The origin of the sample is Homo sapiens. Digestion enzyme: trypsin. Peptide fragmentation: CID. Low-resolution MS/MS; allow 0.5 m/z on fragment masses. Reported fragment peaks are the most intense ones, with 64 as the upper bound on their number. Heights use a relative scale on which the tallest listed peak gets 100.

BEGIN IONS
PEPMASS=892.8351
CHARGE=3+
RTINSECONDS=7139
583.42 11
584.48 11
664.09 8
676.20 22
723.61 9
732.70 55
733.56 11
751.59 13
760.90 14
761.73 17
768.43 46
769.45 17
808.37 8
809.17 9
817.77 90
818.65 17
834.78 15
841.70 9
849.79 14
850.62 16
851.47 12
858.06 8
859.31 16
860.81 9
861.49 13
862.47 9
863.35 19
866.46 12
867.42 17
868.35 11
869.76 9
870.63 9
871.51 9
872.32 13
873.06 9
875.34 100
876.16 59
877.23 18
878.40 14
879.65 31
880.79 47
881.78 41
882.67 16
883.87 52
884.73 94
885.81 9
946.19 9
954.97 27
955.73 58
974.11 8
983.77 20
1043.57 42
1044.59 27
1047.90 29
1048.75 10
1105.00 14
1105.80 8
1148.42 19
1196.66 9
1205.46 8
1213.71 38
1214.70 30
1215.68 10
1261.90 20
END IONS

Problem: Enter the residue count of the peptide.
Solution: Peptide length = 23 residues.

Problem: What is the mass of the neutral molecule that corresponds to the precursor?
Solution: 2675.483 Da, where the mass equals 3 times (m/z − 1.00728).

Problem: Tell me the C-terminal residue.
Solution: Residue: histidine (H).

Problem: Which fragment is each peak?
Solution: b14++ or y21+++ 817.77; b12++ 732.70; y7 768.43; y9 1043.57; y11 1213.71; y11 M+1 1214.70; b18++ 1047.90; y9 M+1 1044.59; b11++ 676.20; b17++ 983.77; b20++ 1148.42; y7 M+1 769.45; b13++ 760.90; b19++ 1105.00; y5 583.42; y12++ 664.09

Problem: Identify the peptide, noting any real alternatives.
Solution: LIK(+229.16)EPAPDSGLLGLFQGQNSLLH 99%